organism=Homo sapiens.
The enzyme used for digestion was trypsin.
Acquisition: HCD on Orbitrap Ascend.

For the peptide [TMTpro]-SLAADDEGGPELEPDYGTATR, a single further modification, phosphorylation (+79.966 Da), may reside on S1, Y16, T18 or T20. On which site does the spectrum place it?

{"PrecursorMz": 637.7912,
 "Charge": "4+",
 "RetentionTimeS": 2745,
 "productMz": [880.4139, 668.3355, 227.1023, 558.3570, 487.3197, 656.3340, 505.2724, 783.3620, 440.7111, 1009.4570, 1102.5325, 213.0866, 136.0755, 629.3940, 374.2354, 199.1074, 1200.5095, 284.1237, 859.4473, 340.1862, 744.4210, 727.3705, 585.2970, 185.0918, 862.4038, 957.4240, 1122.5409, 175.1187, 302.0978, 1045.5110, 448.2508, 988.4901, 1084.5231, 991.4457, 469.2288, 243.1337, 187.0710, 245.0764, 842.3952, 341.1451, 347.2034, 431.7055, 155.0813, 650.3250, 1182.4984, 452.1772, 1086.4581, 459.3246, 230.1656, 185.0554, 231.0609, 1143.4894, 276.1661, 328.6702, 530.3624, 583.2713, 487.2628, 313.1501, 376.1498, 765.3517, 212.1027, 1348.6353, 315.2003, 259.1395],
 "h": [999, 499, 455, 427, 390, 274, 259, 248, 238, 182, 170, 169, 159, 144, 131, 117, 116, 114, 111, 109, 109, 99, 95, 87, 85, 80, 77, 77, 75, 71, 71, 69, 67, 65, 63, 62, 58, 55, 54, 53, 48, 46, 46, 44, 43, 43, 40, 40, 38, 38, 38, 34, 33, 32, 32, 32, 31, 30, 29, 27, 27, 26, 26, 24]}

The location is S1: [TMTpro]-S[Phospho]LAADDEGGPELEPDYGTATR. Evidence: b3 at 656.3340, y6 at 668.3355 and y8 at 880.4139. Fits S1. Does not fit Y16. The evidence from b3 at 656.3340, y6 at 668.3355 and y8 at 880.4139 fits S1 and not T18. The observation of b3 at 656.3340, y6 at 668.3355 and y8 at 880.4139 is consistent with S1 and inconsistent with T20.

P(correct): 99%
Matched peaks: immonium Y (136.08) | GP internal (155.08) | y1 (175.12) | PD-CO internal (185.09) | AD internal (187.07) | PE-CO internal (199.11) | GGP internal (212.10) | PD internal (213.09) | PE internal (227.10) | DD internal (231.06) | EL internal (243.13) | DE internal (245.08) | y2-NH3 (259.14) | y2 (276.17) | GPE internal (284.12) | ADD internal (302.10) | PEL internal (340.19) | EGGP internal (341.15) | y3 (347.20) | PDY internal (376.15) | y8-H2O^2+ (431.71) | y8^2+ (440.71) | y4 (448.25) | PELE internal (469.23) | y5-H2O (487.26) | b2-H3PO4 (487.32) | y5 (505.27) | b3-H3PO4 (558.36) | b2 (585.30) | b4-H3PO4 (629.39) | y6-H2O (650.33) | b3 (656.33) | y6 (668.34) | b4 (727.37) | b5-H3PO4 (744.42) | y7-H2O (765.35) | y7 (783.36) | b5 (842.40) | b6-H3PO4 (859.45) | y8-H2O (862.40) | y8 (880.41) | b6 (957.42) | b7-H3PO4 (988.49) | y9-H2O (991.45) | y9 (1009.46) | b8-H3PO4 (1045.51) | b7 (1086.46) | b9-H3PO4 (1102.53) | y10 (1122.54) | b8 (1143.49) | b9-H2O (1182.50) | b9 (1200.51) | y12 (1348.64)